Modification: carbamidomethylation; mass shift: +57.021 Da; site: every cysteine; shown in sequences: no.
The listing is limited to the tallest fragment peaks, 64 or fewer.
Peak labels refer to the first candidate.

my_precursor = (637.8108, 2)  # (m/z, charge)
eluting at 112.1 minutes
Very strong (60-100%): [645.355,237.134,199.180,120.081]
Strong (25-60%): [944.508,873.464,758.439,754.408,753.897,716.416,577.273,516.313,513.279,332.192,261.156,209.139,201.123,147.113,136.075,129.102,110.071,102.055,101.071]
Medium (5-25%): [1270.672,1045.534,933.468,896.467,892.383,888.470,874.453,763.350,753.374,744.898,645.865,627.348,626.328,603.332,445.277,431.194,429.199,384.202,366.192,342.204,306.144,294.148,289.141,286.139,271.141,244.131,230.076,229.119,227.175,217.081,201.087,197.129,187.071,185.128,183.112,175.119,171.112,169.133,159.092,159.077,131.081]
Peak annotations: 147.113 [y1]; 603.332 [y5]; 716.416 [y6]; 1045.534 [y9]; 230.076 [b2]; 129.102 [y1-H2O]; 244.131 [y2-H2O]
Putative peptide: NDDDVLDLLDK, 90%
Theoretical neutral mass: 1273.6038 Da | Precursor error: +2.6 ppm | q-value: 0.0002
Looks chimeric with: HVFLEKPPGATLSEVADLEALANK, 4+, precursor 638.10. Ions: 237.134 [b2]; 261.156 [y2]; 332.192 [y3]; 384.202 [b3]; 445.277 [y4]; 516.313 [y5]; 626.328 [b5]; 645.355 [y6]; 758.439 [y7]; 873.464 [y8]

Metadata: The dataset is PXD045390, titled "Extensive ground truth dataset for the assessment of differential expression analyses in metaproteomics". Protein digestion was performed with trypsin. The measurements used Orbitrap Exploris 480 as the mass spectrometer and HCD for fragmentation.